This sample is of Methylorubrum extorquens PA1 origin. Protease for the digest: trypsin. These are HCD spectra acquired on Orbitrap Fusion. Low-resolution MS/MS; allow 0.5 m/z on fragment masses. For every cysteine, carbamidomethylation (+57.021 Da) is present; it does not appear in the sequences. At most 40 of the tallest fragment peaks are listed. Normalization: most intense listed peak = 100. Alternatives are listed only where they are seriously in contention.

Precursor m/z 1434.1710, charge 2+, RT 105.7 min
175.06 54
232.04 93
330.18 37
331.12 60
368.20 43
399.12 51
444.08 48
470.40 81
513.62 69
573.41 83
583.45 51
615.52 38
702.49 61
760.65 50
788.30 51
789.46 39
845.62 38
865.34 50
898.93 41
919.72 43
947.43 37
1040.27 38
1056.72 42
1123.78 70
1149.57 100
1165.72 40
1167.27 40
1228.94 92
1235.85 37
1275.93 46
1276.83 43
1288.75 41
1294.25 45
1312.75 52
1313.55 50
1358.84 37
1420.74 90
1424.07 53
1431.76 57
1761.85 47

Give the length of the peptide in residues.
A total of 26 residues.

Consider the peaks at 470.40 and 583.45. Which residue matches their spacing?
The gap amounts to 113.05; the matching residue is leucine or isoleucine (L/I) at residue mass 113.08.

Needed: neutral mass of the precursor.
2866.327 Da, obtained as 2 × (m/z − 1.00728).

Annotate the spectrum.
ion	m/z
y1 +R	175.06
y2 +G	232.04
y3 +V	331.12
y5 +EI	573.41
y6 +E	702.49
y9 +GTS	947.43
y11 +SD	1149.57
y12 +Y	1312.75
y16	1761.85
b5	470.40
b6 +I	583.45

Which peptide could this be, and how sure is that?
1. ALDLGINFFDTANYYSDGTSEEIVGR - almost certain, 99%

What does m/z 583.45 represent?
What appears at m/z 583.45 is b6, namely the first 6 residues (ALDLGI), charge 1+.

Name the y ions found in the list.
y1, y2, y3, y5, y6, y9, y11, y12 and y16.